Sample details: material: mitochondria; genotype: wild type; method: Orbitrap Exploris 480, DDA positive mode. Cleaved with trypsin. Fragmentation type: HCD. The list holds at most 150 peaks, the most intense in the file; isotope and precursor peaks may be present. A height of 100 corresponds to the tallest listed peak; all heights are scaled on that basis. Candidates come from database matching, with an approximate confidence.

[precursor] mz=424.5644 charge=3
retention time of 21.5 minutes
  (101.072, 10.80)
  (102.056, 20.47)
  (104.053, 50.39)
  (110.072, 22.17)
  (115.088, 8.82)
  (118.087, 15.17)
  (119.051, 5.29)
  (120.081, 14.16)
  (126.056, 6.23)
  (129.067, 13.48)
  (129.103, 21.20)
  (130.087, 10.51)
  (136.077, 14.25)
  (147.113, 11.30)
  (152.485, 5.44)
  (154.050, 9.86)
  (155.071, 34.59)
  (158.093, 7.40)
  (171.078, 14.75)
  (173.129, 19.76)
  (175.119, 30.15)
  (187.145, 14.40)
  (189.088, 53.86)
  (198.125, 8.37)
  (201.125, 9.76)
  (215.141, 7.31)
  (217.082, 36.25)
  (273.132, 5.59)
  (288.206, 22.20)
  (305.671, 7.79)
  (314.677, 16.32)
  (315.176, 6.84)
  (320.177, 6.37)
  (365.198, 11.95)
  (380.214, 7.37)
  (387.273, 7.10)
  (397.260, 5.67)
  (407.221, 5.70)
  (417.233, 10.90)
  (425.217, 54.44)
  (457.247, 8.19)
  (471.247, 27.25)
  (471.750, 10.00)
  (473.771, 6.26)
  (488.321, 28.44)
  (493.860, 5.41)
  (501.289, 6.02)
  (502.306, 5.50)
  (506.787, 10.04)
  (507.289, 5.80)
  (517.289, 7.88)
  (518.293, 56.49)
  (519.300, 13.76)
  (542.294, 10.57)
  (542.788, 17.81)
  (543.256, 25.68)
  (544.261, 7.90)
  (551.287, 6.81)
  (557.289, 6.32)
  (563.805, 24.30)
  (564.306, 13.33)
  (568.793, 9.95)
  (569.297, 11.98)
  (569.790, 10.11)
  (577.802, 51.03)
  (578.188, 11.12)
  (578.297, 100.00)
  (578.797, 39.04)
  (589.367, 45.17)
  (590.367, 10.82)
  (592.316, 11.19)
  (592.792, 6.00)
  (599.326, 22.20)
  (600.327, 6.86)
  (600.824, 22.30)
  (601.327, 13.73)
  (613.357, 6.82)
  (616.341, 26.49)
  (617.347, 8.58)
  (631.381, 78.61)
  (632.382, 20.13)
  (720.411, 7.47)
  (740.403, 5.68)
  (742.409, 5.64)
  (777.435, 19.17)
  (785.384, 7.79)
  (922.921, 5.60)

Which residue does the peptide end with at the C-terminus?
Residue: valine (V).

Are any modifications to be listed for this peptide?
No.

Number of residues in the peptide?
Its length is 11 residues.

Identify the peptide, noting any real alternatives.
AGREELERVNV
Match probability: 0.99

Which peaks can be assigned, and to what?
101.072 a2 | 102.056 E immonium | 118.087 y1 | 129.067 b2 | 471.247 b8++ | 471.750 b8++ isotope | 543.256 b5 | 544.261 b5 isotope | 563.805 y9-NH3++ | 564.306 y9-NH3++ isotope | 568.793 b10-H2O++ | 569.297 b10-H2O++ isotope | 577.802 b10++ | 592.316 y10-NH3++ | 600.824 y10++ | 601.327 y10++ isotope | 616.341 y5 | 617.347 y5 isotope | 785.384 b7

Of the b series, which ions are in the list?
b2, b5, b7, b8 and b10.

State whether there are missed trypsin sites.
It contains 2, located after R3 and R8.

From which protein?
Cytochrome b-c1 complex subunit 8, mitochondrial (QCR8, P08525), residues 84 to 94.

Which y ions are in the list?
y1, y5 and y10.